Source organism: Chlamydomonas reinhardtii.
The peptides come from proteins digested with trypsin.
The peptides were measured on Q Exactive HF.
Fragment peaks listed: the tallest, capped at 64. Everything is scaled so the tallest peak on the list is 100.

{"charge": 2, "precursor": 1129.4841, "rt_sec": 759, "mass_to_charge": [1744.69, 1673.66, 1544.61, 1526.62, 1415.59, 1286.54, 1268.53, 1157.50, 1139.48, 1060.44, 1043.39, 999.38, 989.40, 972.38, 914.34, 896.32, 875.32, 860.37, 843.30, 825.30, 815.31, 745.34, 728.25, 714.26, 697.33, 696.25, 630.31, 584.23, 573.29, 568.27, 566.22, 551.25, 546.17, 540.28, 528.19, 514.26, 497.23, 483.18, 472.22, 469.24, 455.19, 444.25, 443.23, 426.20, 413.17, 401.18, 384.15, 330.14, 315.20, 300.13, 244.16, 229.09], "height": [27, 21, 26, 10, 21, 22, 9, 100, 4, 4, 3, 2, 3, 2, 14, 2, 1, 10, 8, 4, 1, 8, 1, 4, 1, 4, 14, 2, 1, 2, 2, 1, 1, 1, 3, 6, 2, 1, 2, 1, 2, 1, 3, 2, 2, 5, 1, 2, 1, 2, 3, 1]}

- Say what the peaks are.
  229.09 is int. NN, 244.16 is y(2)+, 300.13 is int. NNA, 315.20 is y(3)+, 330.14 is int. TNN, 401.18 is int. TNNA, 413.17 is int. PAED, 426.20 is b(4)-NH3+, 443.23 is b(4)+, 444.25 is y(4)+, 497.23 is b(5)-NH3+, 514.26 is b(5)+, 528.19 is int. PAEDD, 568.27 is b(6)-NH3+, 573.29 is y(5)+, 630.31 is y(6)+, 745.34 is y(7)+, 860.37 is y(8)+, 972.38 is y(9)-NH3+, 989.40 is y(9)+, 1060.44 is y(10)+, 1139.48 is y(11)-H2O+, 1157.50 is y(11)+, 1268.53 is y(12)-H2O+, 1286.54 is y(12)+, 1415.59 is y(13)+, 1526.62 is y(14)-H2O+, 1544.61 is y(14)+, 1673.66 is y(15)+, 1744.69 is y(16)+

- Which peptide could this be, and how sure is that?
  ITNNAAEEEEPAEDDGEEAPK (almost certain, 99%)

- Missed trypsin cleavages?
  Missed sites: 0.

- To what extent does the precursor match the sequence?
  Calculated m/z: 1129.4826; error: +1.3 ppm.

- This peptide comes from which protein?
  Plastid lipid-associated protein/fibrillin conserved domain-containing protein (CHLRE_07g325736v5, A0A2K3DJF7), residues 260 to 280.